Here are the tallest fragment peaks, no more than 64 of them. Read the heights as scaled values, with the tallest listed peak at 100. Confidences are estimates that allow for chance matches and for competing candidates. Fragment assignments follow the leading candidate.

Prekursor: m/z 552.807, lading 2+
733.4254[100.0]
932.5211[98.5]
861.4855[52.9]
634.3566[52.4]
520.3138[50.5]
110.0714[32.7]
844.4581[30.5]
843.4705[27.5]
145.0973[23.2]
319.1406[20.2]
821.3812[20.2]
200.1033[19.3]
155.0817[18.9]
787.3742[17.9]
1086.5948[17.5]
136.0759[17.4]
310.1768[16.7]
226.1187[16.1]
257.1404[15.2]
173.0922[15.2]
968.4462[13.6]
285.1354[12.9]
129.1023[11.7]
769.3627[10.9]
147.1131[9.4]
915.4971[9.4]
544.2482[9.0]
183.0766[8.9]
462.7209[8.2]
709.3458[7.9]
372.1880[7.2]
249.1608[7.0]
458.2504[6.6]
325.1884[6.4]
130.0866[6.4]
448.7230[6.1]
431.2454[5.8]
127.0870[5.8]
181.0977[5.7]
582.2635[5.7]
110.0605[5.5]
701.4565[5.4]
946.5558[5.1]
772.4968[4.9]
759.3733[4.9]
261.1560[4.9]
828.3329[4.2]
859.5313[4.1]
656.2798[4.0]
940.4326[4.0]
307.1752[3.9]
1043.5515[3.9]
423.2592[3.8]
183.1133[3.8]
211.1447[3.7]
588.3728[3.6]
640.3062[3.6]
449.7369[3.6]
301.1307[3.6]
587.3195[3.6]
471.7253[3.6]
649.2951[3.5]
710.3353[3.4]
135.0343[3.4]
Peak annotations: 129.1023 = y1-18 | 130.0866 = y1-17 | 136.0759 = immonium Y | 145.0973 = a2 | 147.1131 = y1 | 155.0817 = b2-18 | 173.0922 = b2 | 200.1033 = internal AQ | 211.1447 = internal PL | 226.1187 = b3-18 | 310.1768 = y2 | 325.1884 = internal NPL | 372.1880 = b4 | 423.2592 = y3 | 431.2454 = y7(2+) | 458.2504 = y8-17(2+) | 520.3138 = y4 | 634.3566 = y5 | 733.4254 = y6 | 844.4581 = y7-17 | 861.4855 = y7 | 915.4971 = y8-17 | 932.5211 = y8
Interpretation: ATAQVNPLYK
ID confidence: 99%
Chemical formula: C50H81N13O15; Calculated mass: 1103.5975 Da; Bonds covered: 8 of 9; From protein: Suppressor of cytokine signaling 5 (SOCS5, O75159); Order not fixed by the main ion series: A1-T2

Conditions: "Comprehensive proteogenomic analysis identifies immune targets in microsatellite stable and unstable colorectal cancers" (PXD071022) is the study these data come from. Taxon: Homo sapiens. Sample conditions: material: primary tumor tissue (colon); clinical group: colorectal adenocarcinoma; extract: HLA class I peptides (W6/32 immunoprecipitation). Digestion enzyme: none used. Run on Orbitrap Ascend.